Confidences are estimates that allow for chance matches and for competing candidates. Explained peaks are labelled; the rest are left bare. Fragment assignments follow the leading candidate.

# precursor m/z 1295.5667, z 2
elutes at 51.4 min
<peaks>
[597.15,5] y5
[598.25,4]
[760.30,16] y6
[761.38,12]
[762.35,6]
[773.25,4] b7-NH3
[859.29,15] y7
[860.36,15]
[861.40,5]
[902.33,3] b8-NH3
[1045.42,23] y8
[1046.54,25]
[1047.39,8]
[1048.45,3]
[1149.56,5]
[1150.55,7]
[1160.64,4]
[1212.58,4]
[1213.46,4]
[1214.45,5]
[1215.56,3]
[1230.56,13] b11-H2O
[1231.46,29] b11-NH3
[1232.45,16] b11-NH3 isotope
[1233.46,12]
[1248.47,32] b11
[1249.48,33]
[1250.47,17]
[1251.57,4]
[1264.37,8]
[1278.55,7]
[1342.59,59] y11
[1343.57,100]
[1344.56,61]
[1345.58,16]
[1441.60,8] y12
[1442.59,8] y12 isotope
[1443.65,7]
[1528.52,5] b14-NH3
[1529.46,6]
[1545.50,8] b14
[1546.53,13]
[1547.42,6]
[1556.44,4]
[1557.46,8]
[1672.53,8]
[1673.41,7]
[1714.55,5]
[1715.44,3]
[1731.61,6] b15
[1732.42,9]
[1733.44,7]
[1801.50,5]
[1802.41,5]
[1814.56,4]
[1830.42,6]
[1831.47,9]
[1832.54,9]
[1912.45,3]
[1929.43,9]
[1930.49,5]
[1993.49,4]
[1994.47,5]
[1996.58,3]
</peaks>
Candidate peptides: {"GNTM[+15.9949]EIQEDDVPSLWVYGFCDR": "probable, 90%"}
Molecular formula: C112H164N28O39S2
Precursor mass error: +1.4 ppm
Share of listed intensity explained: 32%
Bond coverage: 6 of 21
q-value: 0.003
Neutral mass: 2589.119 Da

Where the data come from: Species of origin: Rattus norvegicus. The study tests whether topical eye drops of DHED, a retina-targeted prodrug of 17β-estradiol, protect visual function and the retinal proteome after optic nerve crush in ovariectomized middle-aged female Brown Norway rats. Retinas from crushed and contralateral eyes of sham-operated rats, crushed eyes of ovariectomized rats given DHED or vehicle, and retinas of young intact females as a reference were analysed by label-free shotgun proteomics. Sample conditions: strain: Brown Norway; material: retina. Digest: trypsin. Instrument: LTQ Orbitrap Velos. MS2 resolution: low (0.5 m/z tolerance).